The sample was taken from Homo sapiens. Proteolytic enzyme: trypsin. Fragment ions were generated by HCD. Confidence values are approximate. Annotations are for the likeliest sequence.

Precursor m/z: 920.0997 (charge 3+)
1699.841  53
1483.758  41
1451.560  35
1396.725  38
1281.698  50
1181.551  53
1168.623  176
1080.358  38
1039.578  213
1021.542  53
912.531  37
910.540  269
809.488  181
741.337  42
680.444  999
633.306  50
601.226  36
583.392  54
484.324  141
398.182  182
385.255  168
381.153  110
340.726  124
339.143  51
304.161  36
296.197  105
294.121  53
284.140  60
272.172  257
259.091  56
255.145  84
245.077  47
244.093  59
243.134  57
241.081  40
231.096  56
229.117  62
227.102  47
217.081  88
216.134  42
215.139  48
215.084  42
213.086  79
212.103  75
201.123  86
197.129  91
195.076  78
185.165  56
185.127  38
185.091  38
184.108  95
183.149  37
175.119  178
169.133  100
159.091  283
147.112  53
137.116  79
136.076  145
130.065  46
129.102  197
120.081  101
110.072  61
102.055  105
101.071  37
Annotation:
* 175.119 = y1 +R
* 272.172 = y2 +P
* 385.255 = y3 +I
* 484.324 = y4 +V
* 583.392 = y5 +V
* 680.444 = y6 +P
* 340.726 = y6^2
* 809.488 = y7 +E
* 910.540 = y8 +T
* 1039.578 = y9 +E
* 1168.623 = y10 +E
* 1281.698 = y11 +L
* 1396.725 = y12 +D
* 1483.758 = y13 +S
* 1699.841 = y15 +SE
* 212.103 = b2 +NP
* 398.182 = b3 +W
* 255.145 = y2-17
* 195.076 = b2-17
* 381.153 = b3-17
* 184.108 = a2
* 169.133 = internal PV-28
* 197.129 = internal PV
* 201.123 = internal DL-28
* 213.086 = internal ET-18
* 215.139 = internal LE-28
* 216.134 = internal SK
* 217.081 = internal ES
* 227.102 = internal EP
* 229.117 = internal DL
* 231.096 = internal ET
* 241.081 = internal EE-18
* 243.134 = internal LE
* 245.077 = internal DE
* 259.091 = internal EE
* 284.140 = internal PW
* 296.197 = internal PVV
* 601.226 = internal PWSDD
* 102.055 = immonium E
* 159.091 = immonium W
Best candidate: NPWSDDESKSESDLEETEPVVIPR
Posterior probability: 99%
Elemental formula: C117H180N30O47
Precursor mass error: +5.6 ppm
From protein: DNA topoisomerase 2-beta (TOP2B, Q02880)
Location: 1333-1356
Species: Homo sapiens
Order taken from the database: N1-P2, S4-K9, S10-E11